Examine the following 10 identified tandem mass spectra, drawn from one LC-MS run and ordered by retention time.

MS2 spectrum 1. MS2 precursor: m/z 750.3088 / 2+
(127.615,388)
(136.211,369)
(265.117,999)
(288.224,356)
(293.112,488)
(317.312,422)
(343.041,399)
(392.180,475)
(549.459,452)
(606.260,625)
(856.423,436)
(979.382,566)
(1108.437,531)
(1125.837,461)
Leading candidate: EYVESGDNAEAC(cam)R (0.90)
Error: +2.4 ppm; Matched intensity: 53%; Backbone bonds with an ion: 4 of 12; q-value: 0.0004
Assigned peaks:
(127.615,388) n/a
(136.211,369) n/a
(265.117,999) a2+
(288.224,356) n/a
(293.112,488) b2+
(317.312,422) n/a
(343.041,399) n/a
(392.180,475) b3+
(549.459,452) n/a
(606.260,625) y5+
(856.423,436) n/a
(979.382,566) y9+
(1108.437,531) y10+
(1125.837,461) n/a

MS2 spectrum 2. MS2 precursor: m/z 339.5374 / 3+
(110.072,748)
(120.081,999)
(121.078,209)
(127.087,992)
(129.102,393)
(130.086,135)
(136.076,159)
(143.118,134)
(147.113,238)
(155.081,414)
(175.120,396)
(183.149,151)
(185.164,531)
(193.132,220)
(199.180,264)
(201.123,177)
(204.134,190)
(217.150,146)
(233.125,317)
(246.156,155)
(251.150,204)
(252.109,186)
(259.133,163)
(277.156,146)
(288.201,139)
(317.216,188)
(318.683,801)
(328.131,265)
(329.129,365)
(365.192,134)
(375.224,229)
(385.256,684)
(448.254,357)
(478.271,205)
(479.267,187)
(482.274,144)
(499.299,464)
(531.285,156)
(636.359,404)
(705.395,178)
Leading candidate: GPIIHNPIR (0.99)
Error: -2.3 ppm; Matched intensity: 49%; Backbone bonds with an ion: 7 of 8; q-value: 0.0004
Assigned peaks:
(110.072,748) imm H
(120.081,999) n/a
(121.078,209) n/a
(127.087,992) a2+
(129.102,393) n/a
(130.086,135) n/a
(136.076,159) n/a
(143.118,134) n/a
(147.113,238) n/a
(155.081,414) b2+
(175.120,396) y1+
(183.149,151) n/a
(185.164,531) n/a
(193.132,220) y3++
(199.180,264) n/a
(201.123,177) n/a
(204.134,190) n/a
(217.150,146) n/a
(233.125,317) n/a
(246.156,155) n/a
(251.150,204) internal IH
(252.109,186) internal HN
(259.133,163) n/a
(277.156,146) n/a
(288.201,139) y2+
(317.216,188) n/a
(318.683,801) y5++
(328.131,265) n/a
(329.129,365) n/a
(365.192,134) internal IHN
(375.224,229) y6++
(385.256,684) y3+
(448.254,357) n/a
(478.271,205) n/a
(479.267,187) n/a
(482.274,144) y4-NH3+
(499.299,464) y4+
(531.285,156) n/a
(636.359,404) y5+
(705.395,178) n/a

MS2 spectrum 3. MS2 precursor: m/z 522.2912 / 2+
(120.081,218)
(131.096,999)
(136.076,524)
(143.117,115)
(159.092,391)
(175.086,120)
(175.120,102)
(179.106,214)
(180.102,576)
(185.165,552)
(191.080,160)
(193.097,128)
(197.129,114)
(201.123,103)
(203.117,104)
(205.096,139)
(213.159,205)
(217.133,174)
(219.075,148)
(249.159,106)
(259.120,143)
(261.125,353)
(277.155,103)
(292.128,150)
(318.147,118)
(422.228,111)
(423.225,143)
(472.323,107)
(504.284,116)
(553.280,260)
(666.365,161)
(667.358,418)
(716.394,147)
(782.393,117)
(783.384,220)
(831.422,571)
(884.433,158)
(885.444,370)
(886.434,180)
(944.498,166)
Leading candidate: VLDEDVVVR (0.99)
Error: +1.9 ppm; Matched intensity: 20%; Backbone bonds with an ion: 5 of 8; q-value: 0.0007
Assigned peaks:
(120.081,218) n/a
(131.096,999) n/a
(136.076,524) n/a
(143.117,115) n/a
(159.092,391) n/a
(175.086,120) n/a
(175.120,102) y1+
(179.106,214) n/a
(180.102,576) n/a
(185.165,552) a2+
(191.080,160) n/a
(193.097,128) n/a
(197.129,114) n/a
(201.123,103) n/a
(203.117,104) n/a
(205.096,139) n/a
(213.159,205) b2+
(217.133,174) n/a
(219.075,148) n/a
(249.159,106) n/a
(259.120,143) n/a
(261.125,353) n/a
(277.155,103) n/a
(292.128,150) n/a
(318.147,118) n/a
(422.228,111) n/a
(423.225,143) n/a
(472.323,107) y4+
(504.284,116) n/a
(553.280,260) n/a
(666.365,161) n/a
(667.358,418) n/a
(716.394,147) y6+
(782.393,117) n/a
(783.384,220) n/a
(831.422,571) y7+
(884.433,158) n/a
(885.444,370) n/a
(886.434,180) n/a
(944.498,166) y8+

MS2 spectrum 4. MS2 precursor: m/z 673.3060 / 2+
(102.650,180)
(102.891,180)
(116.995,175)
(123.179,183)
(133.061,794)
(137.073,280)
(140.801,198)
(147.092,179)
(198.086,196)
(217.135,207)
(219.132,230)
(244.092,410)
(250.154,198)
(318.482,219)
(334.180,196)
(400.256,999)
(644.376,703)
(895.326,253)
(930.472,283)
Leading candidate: DQGDNGDPFPGVK (0.90)
Error: +2.1 ppm; Matched intensity: 39%; Backbone bonds with an ion: 4 of 12; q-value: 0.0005
Assigned peaks:
(102.650,180) n/a
(102.891,180) n/a
(116.995,175) n/a
(123.179,183) n/a
(133.061,794) n/a
(137.073,280) n/a
(140.801,198) n/a
(147.092,179) n/a
(198.086,196) n/a
(217.135,207) n/a
(219.132,230) n/a
(244.092,410) b2+
(250.154,198) n/a
(318.482,219) n/a
(334.180,196) n/a
(400.256,999) y4+
(644.376,703) y6+
(895.326,253) n/a
(930.472,283) y9+

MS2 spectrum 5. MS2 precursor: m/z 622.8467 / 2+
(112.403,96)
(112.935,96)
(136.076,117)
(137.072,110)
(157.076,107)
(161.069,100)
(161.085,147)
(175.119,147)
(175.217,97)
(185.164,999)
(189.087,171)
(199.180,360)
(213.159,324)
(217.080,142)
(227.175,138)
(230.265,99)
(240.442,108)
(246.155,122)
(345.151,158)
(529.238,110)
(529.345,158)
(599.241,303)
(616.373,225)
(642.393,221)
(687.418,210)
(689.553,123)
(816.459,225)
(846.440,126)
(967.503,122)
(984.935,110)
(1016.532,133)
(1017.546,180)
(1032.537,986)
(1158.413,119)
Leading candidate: LVSEEASGILAR (0.99)
Error: +1.3 ppm; Matched intensity: 60%; Backbone bonds with an ion: 7 of 11; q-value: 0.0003
Assigned peaks:
(112.403,96) n/a
(112.935,96) n/a
(136.076,117) n/a
(137.072,110) n/a
(157.076,107) n/a
(161.069,100) n/a
(161.085,147) n/a
(175.119,147) y1+
(175.217,97) n/a
(185.164,999) a2+
(189.087,171) internal SE-CO
(199.180,360) internal IL-CO
(213.159,324) b2+
(217.080,142) internal SE
(227.175,138) internal IL
(230.265,99) n/a
(240.442,108) n/a
(246.155,122) y2+
(345.151,158) n/a
(529.238,110) n/a
(529.345,158) y5+
(599.241,303) n/a
(616.373,225) y6+
(642.393,221) n/a
(687.418,210) y7+
(689.553,123) n/a
(816.459,225) y8+
(846.440,126) n/a
(967.503,122) n/a
(984.935,110) n/a
(1016.532,133) n/a
(1017.546,180) n/a
(1032.537,986) y10+
(1158.413,119) n/a

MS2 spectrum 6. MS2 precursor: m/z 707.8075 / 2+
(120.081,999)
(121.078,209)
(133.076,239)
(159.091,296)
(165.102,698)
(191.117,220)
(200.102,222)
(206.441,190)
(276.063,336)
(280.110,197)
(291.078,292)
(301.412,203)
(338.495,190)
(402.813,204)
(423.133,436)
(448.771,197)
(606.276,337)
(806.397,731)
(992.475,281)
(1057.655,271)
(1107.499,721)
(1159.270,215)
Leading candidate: FC(cam)DWVTSTENR (0.90)
Error: +1.5 ppm; Matched intensity: 56%; Backbone bonds with an ion: 4 of 10; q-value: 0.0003
Assigned peaks:
(120.081,999) imm F
(121.078,209) n/a
(133.076,239) n/a
(159.091,296) imm W
(165.102,698) n/a
(191.117,220) n/a
(200.102,222) n/a
(206.441,190) n/a
(276.063,336) internal C(cam)D
(280.110,197) a2+
(291.078,292) n/a
(301.412,203) n/a
(338.495,190) n/a
(402.813,204) n/a
(423.133,436) b3+
(448.771,197) n/a
(606.276,337) y5+
(806.397,731) y7+
(992.475,281) y8+
(1057.655,271) n/a
(1107.499,721) y9+
(1159.270,215) n/a

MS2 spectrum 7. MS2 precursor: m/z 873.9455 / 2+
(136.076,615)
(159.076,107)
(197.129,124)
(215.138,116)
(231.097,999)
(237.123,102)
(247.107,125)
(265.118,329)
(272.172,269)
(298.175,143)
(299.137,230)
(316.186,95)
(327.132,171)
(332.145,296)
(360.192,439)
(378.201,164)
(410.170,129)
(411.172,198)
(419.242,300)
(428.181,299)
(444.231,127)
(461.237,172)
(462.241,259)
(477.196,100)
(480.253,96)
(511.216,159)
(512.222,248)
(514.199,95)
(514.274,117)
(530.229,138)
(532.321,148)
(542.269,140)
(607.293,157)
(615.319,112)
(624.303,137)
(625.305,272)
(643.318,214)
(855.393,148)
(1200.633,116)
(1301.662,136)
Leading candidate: SAESATGQNQQIIFPR (0.90)
Error: +3.9 ppm; Matched intensity: 15%; Backbone bonds with an ion: 5 of 15; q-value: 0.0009
Assigned peaks:
(136.076,615) n/a
(159.076,107) b2+
(197.129,124) n/a
(215.138,116) n/a
(231.097,999) n/a
(237.123,102) n/a
(247.107,125) n/a
(265.118,329) n/a
(272.172,269) y2+
(298.175,143) n/a
(299.137,230) n/a
(316.186,95) n/a
(327.132,171) n/a
(332.145,296) n/a
(360.192,439) n/a
(378.201,164) n/a
(410.170,129) n/a
(411.172,198) n/a
(419.242,300) y3+
(428.181,299) b5-H2O+
(444.231,127) n/a
(461.237,172) n/a
(462.241,259) n/a
(477.196,100) n/a
(480.253,96) n/a
(511.216,159) n/a
(512.222,248) n/a
(514.199,95) n/a
(514.274,117) n/a
(530.229,138) n/a
(532.321,148) y4+
(542.269,140) n/a
(607.293,157) n/a
(615.319,112) n/a
(624.303,137) n/a
(625.305,272) n/a
(643.318,214) n/a
(855.393,148) n/a
(1200.633,116) y10+
(1301.662,136) n/a

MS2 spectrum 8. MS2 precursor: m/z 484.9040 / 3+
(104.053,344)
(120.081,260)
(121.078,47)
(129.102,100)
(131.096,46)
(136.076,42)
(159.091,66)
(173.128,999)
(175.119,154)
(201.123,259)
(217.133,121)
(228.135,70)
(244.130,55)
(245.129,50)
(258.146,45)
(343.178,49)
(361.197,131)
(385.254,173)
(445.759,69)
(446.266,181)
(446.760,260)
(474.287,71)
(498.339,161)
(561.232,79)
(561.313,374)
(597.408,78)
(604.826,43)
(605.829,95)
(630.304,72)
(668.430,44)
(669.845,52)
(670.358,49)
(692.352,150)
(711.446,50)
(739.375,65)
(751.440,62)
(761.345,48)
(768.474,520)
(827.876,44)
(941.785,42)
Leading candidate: TVKDEGMMSLWR (0.99)
Error: +0.0 ppm; Matched intensity: 48%; Backbone bonds with an ion: 7 of 11; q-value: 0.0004
Assigned peaks:
(104.053,344) imm M
(120.081,260) n/a
(121.078,47) n/a
(129.102,100) n/a
(131.096,46) n/a
(136.076,42) n/a
(159.091,66) imm W
(173.128,999) a2+
(175.119,154) y1+
(201.123,259) b2+
(217.133,121) n/a
(228.135,70) n/a
(244.130,55) internal KD
(245.129,50) n/a
(258.146,45) n/a
(343.178,49) n/a
(361.197,131) y2+
(385.254,173) n/a
(445.759,69) n/a
(446.266,181) n/a
(446.760,260) n/a
(474.287,71) y3+
(498.339,161) n/a
(561.232,79) n/a
(561.313,374) y4+
(597.408,78) n/a
(604.826,43) n/a
(605.829,95) n/a
(630.304,72) b6+
(668.430,44) n/a
(669.845,52) n/a
(670.358,49) n/a
(692.352,150) y5+
(711.446,50) n/a
(739.375,65) n/a
(751.440,62) n/a
(761.345,48) b7+
(768.474,520) n/a
(827.876,44) n/a
(941.785,42) n/a

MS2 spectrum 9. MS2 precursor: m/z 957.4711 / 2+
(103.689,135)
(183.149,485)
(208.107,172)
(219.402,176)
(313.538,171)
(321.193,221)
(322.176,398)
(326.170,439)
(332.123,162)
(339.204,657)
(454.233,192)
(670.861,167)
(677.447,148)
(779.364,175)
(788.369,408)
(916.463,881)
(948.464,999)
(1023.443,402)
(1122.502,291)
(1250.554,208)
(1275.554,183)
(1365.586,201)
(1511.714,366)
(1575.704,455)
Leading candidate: QPIPIDQVEDASGIM(ox)ER (0.90)
Error: +4.0 ppm; Matched intensity: 62%; Backbone bonds with an ion: 6 of 16; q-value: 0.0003
Assigned peaks:
(103.689,135) n/a
(183.149,485) n/a
(208.107,172) b2-H2O+
(219.402,176) n/a
(313.538,171) n/a
(321.193,221) b3-H2O+
(322.176,398) b3-NH3+
(326.170,439) internal PID
(332.123,162) n/a
(339.204,657) b3+
(454.233,192) n/a
(670.861,167) n/a
(677.447,148) n/a
(779.364,175) y7+
(788.369,408) y14++
(916.463,881) n/a
(948.464,999) precursor-H2O++
(1023.443,402) y9+
(1122.502,291) y10+
(1250.554,208) y11+
(1275.554,183) n/a
(1365.586,201) y12+
(1511.714,366) n/a
(1575.704,455) y14+

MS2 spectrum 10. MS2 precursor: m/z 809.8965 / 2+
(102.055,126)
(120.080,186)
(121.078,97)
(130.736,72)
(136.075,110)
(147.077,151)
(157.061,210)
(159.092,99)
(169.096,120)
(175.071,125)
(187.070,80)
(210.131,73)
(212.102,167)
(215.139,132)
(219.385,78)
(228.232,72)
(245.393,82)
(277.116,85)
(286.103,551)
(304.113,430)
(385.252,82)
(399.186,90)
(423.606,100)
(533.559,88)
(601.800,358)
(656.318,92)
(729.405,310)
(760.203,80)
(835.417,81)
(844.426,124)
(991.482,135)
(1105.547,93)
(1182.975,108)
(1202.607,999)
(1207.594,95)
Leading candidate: SSELPNFDWTGPLR (0.99)
Error: -0.2 ppm; Matched intensity: 72%; Backbone bonds with an ion: 8 of 13; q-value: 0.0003
Assigned peaks:
(102.055,126) imm E
(120.080,186) imm F
(121.078,97) n/a
(130.736,72) n/a
(136.075,110) n/a
(147.077,151) a2+
(157.061,210) b2-H2O+
(159.092,99) imm W
(169.096,120) n/a
(175.071,125) b2+
(187.070,80) n/a
(210.131,73) n/a
(212.102,167) internal PN
(215.139,132) n/a
(219.385,78) n/a
(228.232,72) n/a
(245.393,82) n/a
(277.116,85) n/a
(286.103,551) b3-H2O+
(304.113,430) b3+
(385.252,82) y3+
(399.186,90) b4-H2O+
(423.606,100) n/a
(533.559,88) n/a
(601.800,358) y10++
(656.318,92) n/a
(729.405,310) y6+
(760.203,80) n/a
(835.417,81) n/a
(844.426,124) y7+
(991.482,135) y8+
(1105.547,93) y9+
(1182.975,108) n/a
(1202.607,999) y10+
(1207.594,95) n/a

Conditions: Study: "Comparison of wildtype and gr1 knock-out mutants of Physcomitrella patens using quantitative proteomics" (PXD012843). This one is from Physcomitrium patens. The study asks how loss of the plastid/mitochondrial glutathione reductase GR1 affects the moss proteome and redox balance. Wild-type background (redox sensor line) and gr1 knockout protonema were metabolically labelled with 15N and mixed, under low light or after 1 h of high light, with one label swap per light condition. Sample conditions: material: protonema; treatment: high light; time: 1 h; mixed genotypes: wild type background (plastid roGFP2 sensor line) and gr1 knockout. Digested with trypsin. Acquisition details: instrument Q Exactive, fragmentation HCD.